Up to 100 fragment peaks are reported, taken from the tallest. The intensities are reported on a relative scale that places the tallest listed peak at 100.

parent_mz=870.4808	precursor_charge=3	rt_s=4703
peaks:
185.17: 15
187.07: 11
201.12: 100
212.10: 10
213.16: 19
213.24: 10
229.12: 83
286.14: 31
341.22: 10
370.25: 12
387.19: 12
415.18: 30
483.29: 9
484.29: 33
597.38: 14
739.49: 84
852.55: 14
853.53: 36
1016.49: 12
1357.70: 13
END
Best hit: VEGEVLLDGKDLYGPGIDPVLVRR - weak, 60%; something unlisted - weak, 40%
Precursor neutral mass: 2608.421 Da
Ion assignments:
201.12	a2+
739.49	y6+
229.12	b2+
286.14	b3+
415.18	b4+
213.16	internal VL
185.17	internal VL-CO
370.25	y6++
387.19	a4+
187.07	internal EG
212.10	internal GPG

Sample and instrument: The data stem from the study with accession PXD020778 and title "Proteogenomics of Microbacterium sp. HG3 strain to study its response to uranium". The sample comes from Microbacterium sp. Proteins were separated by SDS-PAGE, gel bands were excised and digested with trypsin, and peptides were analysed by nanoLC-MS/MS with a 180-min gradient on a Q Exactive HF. Proteolysis: trypsin. Analysis was carried out on Q Exactive HF.